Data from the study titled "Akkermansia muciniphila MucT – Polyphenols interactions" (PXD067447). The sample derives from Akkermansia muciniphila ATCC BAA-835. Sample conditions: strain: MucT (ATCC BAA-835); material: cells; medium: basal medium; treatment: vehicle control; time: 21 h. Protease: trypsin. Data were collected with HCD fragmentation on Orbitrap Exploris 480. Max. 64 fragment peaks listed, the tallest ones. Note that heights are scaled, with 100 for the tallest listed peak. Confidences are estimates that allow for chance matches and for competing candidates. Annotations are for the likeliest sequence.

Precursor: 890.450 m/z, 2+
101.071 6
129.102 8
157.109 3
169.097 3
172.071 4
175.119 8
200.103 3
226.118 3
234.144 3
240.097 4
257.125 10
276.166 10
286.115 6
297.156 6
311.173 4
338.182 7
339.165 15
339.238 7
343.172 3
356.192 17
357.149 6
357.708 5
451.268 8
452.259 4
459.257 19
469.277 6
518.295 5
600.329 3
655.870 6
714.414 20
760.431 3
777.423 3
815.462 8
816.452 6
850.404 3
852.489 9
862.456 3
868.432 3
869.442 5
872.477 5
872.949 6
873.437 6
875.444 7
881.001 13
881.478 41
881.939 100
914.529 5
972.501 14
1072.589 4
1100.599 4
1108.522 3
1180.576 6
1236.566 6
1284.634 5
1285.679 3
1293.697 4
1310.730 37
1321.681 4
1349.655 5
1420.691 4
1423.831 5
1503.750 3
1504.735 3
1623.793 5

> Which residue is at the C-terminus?
Arginine (R)

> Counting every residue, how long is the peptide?
It contains 16 residues.

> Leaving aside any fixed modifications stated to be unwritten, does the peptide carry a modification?
Nope.

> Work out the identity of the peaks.
y1 +R: 175.119
y11: 1180.576
y15: 1623.793
b5: 600.329
b7 +SY: 850.404
b10 +NGS: 1108.522
b11 +Q: 1236.566
b12 +I: 1349.655
b13 +A: 1420.691
y1-H2O: 157.109
y3-NH3: 343.172
precursor-NH3++: 881.939
imm Q: 101.071

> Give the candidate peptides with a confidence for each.
RGSWISYNGSQIAQGR
Certainty: secure
Another precursor seems to contribute: QQVIPLKPDSLTPQSK [z=2] - y2 234.144, b2 257.125, b3 356.192, y4 459.257, b4 469.277, y8 875.444, y9 972.501, y10 1100.599, y12 1310.730